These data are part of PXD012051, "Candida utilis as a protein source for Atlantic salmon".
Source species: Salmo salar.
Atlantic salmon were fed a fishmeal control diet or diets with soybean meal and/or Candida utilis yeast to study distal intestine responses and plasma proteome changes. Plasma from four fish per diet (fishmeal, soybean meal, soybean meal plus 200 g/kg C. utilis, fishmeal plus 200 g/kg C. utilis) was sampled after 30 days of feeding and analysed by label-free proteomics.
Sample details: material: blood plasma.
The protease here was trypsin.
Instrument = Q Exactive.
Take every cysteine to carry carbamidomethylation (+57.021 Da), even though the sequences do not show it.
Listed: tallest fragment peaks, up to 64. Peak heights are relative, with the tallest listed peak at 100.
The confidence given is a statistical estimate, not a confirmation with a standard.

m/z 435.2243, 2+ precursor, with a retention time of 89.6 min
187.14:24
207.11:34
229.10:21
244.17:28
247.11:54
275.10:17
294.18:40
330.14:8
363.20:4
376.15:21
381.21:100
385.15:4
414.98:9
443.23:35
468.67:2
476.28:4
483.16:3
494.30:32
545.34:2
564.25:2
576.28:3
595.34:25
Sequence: [Gln->pyro-Glu]-QYTLSFK (near certain, 99%)
Modified residues: cyclisation to pyroglutamate on the N-terminus
Formula: C42H60N8O12
Backbone bonds with an ion: 4 of 6
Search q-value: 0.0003
Protein match: Complement factor H (LOC106595673, A0ABM3CBC1)
Taxon: Salmo salar
Measured neutral mass: 868.434 Da
Peak annotations: 294.18 y2, 381.21 y3, 494.30 y4, 595.34 y5, 275.10 b2, 376.15 b3, 363.20 y3-H2O, 476.28 y4-H2O, 247.11 a2